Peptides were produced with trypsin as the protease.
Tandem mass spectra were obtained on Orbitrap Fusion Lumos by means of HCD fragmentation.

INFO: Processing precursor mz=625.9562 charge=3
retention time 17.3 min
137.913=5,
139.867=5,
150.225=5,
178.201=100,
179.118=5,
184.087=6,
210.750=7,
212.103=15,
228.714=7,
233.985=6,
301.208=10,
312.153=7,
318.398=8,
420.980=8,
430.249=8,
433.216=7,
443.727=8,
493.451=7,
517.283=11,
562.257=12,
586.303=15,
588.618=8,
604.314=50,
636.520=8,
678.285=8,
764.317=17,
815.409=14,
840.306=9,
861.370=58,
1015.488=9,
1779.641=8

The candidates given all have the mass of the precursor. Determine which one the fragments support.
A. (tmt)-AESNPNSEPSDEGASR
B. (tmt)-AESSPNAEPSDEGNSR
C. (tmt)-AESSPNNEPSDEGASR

(tmt)-AESSPNAEPSDEGNSR, labeled B.

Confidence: 99%
Peak labels: y4 (433.216), y5 (562.257), y7 (764.317), y8 (861.370), b1 (301.208), b2 (430.249), b3 (517.283), b4 (604.314), b6 (815.409), b8 (1015.488), b4-H2O (586.303), internal PN (212.103)